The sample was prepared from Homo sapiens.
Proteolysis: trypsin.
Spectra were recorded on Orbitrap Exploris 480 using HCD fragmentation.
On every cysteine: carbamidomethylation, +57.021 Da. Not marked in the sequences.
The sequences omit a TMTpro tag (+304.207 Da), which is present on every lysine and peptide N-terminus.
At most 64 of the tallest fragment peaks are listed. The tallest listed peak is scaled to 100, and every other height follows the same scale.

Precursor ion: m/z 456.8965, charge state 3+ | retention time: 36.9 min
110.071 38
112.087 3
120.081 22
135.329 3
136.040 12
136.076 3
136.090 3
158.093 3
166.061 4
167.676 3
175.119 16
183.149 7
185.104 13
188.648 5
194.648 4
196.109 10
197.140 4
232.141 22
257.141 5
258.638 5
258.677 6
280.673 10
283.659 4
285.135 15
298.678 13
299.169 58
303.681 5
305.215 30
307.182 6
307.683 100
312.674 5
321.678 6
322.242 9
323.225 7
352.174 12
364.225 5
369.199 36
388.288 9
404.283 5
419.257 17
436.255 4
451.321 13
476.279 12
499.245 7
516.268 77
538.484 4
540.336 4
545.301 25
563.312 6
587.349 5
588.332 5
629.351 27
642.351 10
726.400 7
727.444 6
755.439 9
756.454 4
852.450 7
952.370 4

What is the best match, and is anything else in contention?
NGS[Phospho]PIFHGR, 0.99

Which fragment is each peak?
175.119 [y1], 232.141 [y2], 369.199 [y3], 185.104 [y3 2+], 516.268 [y4], 258.638 [y4 2+], 629.351 [y5], 726.400 [y6], 419.257 [b1], 476.279 [b2], 158.093 [y1-NH3], 352.174 [y3-NH3], 499.245 [y4-NH3], 852.450 [y8-H3PO4], 545.301 [b3-H3PO4], 642.351 [b4-H3PO4], 755.439 [b5-H3PO4], 257.141 [internal FH-CO], 285.135 [internal FH], 110.071 [imm H], 112.087 [imm R-NH3], 120.081 [imm F], 305.215 [cleaved tag]

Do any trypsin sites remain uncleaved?
Count: 0.